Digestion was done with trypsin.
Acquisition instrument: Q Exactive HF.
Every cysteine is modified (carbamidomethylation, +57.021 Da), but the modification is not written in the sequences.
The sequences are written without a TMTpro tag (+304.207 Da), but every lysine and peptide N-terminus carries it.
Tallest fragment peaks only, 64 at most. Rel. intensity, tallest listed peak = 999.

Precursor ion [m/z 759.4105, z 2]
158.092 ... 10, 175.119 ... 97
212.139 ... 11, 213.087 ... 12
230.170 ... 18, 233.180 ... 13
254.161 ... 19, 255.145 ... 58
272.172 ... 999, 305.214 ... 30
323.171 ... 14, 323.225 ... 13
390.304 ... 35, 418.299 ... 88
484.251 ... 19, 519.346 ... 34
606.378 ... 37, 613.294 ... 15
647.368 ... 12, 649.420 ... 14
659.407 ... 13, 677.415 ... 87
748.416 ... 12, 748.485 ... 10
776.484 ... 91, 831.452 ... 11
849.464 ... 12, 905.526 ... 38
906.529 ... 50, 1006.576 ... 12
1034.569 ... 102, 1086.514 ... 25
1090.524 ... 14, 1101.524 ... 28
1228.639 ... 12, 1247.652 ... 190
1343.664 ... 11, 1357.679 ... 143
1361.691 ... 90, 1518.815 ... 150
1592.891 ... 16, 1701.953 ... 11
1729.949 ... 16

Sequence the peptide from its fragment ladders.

At charge 2+, a precursor m/z of 759.4105 gives a neutral mass of 1516.806 Da.

Reading the y ions from the C-terminus, with water plus a proton (19.018) as the start:
y1 175.119: +156.101 = R
y2 272.172: +97.053 = P
y4 484.251: +212.079 = a gap, perhaps D + P
y5 613.294: +129.043 = E
From the last y ion to the whole peptide (MH+): 904.52 = an unread stretch

For the b series, read from the N-terminus and start from a proton (1.007):
b1 418.299: +417.292 = L/I with the terminal +304.21
b2 519.346: +101.047 = T
b3 606.378: +87.032 = S
b4 677.415: +71.037 = A
b5 776.484: +99.069 = V
b6 905.526: +129.042 = E
b7 1034.569: +129.043 = E

So far the sequence reads LTSAVEE(212.079 Da)PR, with masses in place of the unread parts. L stands for leucine or isoleucine, which have the same mass.

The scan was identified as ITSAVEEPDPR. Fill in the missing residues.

- PD: calculated 212.080, observed 212.079
Its calculated mass is 1516.806 Da, and the precursor gives 1516.806.

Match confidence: very strong
Annotation: y1 (175.119), y2 (272.172), y4 (484.251), y5 (613.294), b1 (418.299), b2 (519.346), b3 (606.378), b4 (677.415), b5 (776.484), b6 (905.526), b7 (1034.569), y1-NH3 (158.092), y2-H2O (254.161), y2-NH3 (255.145), b4-H2O (659.407), b9-H2O (1228.639), a1 (390.304), a4 (649.420), a5 (748.485), a7 (1006.576), PD internal (213.087), intact tag (305.214)